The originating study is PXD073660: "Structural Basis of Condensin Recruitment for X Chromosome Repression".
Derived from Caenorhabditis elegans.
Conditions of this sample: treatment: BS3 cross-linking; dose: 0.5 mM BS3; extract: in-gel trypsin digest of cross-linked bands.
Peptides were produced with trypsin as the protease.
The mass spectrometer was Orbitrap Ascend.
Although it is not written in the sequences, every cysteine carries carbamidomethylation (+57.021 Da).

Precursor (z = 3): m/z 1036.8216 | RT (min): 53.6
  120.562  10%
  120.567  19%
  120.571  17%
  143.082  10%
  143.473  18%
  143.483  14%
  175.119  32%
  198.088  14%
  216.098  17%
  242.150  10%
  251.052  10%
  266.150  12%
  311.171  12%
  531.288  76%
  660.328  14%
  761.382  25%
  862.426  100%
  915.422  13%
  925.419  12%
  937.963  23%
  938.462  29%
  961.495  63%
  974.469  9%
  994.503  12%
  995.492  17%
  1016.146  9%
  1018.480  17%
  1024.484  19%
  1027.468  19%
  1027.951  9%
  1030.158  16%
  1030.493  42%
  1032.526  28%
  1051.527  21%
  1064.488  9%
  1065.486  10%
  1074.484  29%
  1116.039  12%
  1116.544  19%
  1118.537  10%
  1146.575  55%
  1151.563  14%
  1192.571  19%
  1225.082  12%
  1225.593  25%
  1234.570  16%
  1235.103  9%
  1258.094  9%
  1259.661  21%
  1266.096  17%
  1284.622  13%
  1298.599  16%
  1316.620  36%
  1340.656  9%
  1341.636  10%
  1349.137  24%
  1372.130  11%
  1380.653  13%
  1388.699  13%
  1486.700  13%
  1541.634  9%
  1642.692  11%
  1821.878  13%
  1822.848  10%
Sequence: GT[+27.9949]LQTMM[+15.9949]AENIRDNTELNAVTTELQDR
Confidence in the match: very low, 30%
Alternative assignments: GTLQT[+27.9949]MM[+15.9949]AENIRDNTELNAVTTELQDR [very low, 30%]; [+27.9949]-GTLQTMM[+15.9949]AENIRDNTELNAVTTELQDR [very low, 20%]
Ions assigned (top candidate):
  120.562  10% <?>
  120.567  19% <?>
  120.571  17% <?>
  143.082  10% <?>
  143.473  18% <?>
  143.483  14% <?>
  175.119  32% <y1>
  198.088  14% <int NT-H2O>
  216.098  17% <int NT>
  242.150  10% <int LQ>
  251.052  10% <?>
  266.150  12% <y4++>
  311.171  12% <?>
  531.288  76% <y4>
  660.328  14% <y5>
  761.382  25% <y6>
  862.426  100% <y7>
  915.422  13% <?>
  925.419  12% <b16++>
  937.963  23% <y16++>
  938.462  29% <y16++ M+1>
  961.495  63% <y8>
  974.469  9% <?>
  994.503  12% <y17++>
  995.492  17% <?>
  1016.146  9% <?>
  1018.480  17% <?>
  1024.484  19% <?>
  1027.468  19% <?>
  1027.951  9% <?>
  1030.158  16% <?>
  1030.493  42% <?>
  1032.526  28% <y9>
  1051.527  21% <y18++>
  1064.488  9% <?>
  1065.486  10% <b19-H2O++>
  1074.484  29% <b19++>
  1116.039  12% <y19++>
  1116.544  19% <y19++ M+1>
  1118.537  10% <?>
  1146.575  55% <y10>
  1151.563  14% <y20++>
  1192.571  19% <?>
  1225.082  12% <b22++>
  1225.593  25% <b22++ M+1>
  1234.570  16% <?>
  1235.103  9% <?>
  1258.094  9% <?>
  1259.661  21% <y11>
  1266.096  17% <?>
  1284.622  13% <?>
  1298.599  16% <?>
  1316.620  36% <?>
  1340.656  9% <?>
  1341.636  10% <?>
  1349.137  24% <?>
  1372.130  11% <?>
  1380.653  13% <?>
  1388.699  13% <y12>
  1486.700  13% <?>
  1541.634  9% <?>
  1642.692  11% <?>
  1821.878  13% <?>
  1822.848  10% <?>